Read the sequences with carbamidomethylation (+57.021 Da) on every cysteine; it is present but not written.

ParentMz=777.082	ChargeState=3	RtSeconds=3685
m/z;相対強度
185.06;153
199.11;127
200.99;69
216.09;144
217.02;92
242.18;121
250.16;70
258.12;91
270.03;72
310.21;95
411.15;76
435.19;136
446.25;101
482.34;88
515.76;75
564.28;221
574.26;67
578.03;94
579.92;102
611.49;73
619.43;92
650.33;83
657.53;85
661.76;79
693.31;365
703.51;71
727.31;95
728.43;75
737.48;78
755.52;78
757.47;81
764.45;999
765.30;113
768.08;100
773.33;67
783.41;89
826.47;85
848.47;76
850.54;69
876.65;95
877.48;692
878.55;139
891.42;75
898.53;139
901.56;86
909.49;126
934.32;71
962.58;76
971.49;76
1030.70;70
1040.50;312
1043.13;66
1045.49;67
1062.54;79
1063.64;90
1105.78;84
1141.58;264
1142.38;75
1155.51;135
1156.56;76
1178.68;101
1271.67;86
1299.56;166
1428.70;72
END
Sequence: IIK(+8.01)PVLTQESATYIAEEYSR(+10.01)
Confidence in the match: 0.99
Mods: a heavy SILAC label on K3 and a heavy SILAC label on R20 | Elemental formula: C92[13C]12H167N19[15N]6O34 | Calculated monoisotopic mass: 2328.2332 Da | Cleavages seen: 10 of 19 | Protein's organism: Homo sapiens
Ion assignments: y1 (185.06); a2 (199.11); y3 (435.19); b9^2 (515.76); y4 (564.28); y11^2 (650.33); y5 (693.31); b13^2 (727.31); b7-H2O (755.52); y6 (764.45); y6 13C (765.30); b14^2 (783.41); y7 (877.48); y7 13C (878.55); b8 (901.56); b9 (1030.70); y8 (1040.50); y18-H2O^2 (1043.13); y9 (1141.58); y11 (1299.56); y12 (1428.70)

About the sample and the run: The sample originates from Homo sapiens. The sample: strain: HEK293 Flp-In T-REx; material: whole cell lysate; medium: SILAC DMEM high glucose with 10% dialyzed FBS; time: 72 h after siRNA transfection; silac mix: TRABD siRNA versus non-targeting siRNA. Protein digestion was performed with trypsin. Which instrument and fragmentation? Orbitrap Ascend and HCD. Fragments were measured at unit resolution, so match them within 0.5 m/z.